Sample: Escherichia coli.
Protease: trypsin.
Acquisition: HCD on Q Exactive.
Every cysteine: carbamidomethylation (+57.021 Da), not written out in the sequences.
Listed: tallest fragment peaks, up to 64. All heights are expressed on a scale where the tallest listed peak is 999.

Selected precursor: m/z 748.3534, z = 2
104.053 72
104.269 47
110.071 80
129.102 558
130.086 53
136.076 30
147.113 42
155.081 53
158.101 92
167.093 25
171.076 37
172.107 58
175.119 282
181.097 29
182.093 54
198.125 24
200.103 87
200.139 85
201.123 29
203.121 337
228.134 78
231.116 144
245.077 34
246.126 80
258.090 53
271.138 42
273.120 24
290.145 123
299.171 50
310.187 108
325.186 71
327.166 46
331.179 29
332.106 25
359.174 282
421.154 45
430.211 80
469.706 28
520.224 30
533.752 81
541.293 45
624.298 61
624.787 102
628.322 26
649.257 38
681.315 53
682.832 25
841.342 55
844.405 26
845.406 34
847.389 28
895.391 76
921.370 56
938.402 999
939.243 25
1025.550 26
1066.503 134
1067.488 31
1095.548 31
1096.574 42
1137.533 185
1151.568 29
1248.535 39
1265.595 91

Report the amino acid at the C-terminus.
Residue: arginine (R).

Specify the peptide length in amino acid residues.
Residues: 12.

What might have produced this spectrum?
MVQAKPCYVEDR - secure

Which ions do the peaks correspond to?
175.119: y(1), 290.145: y(2), 681.315: y(5), 841.342: y(6), 938.402: y(7), 469.706: y(7)^2, 1066.503: y(8), 533.752: y(8)^2, 1137.533: y(9), 1265.595: y(10), 682.832: y(11)^2, 231.116: b(2), 359.174: b(3), 430.211: b(4), 273.120: y(2)-NH3, 921.370: y(7)-NH3, 624.298: y(10)-H2O^2, 624.787: y(10)-NH3^2, 203.121: a(2), 331.179: a(3), 172.107: internal QA-CO, 200.103: internal QA, 200.139: internal AK, 228.134: internal VQ, 245.077: internal ED, 258.090: internal PC, 299.171: internal VQA, 421.154: internal PCY, 520.224: internal PCYV, 104.053: immonium M, 136.076: immonium Y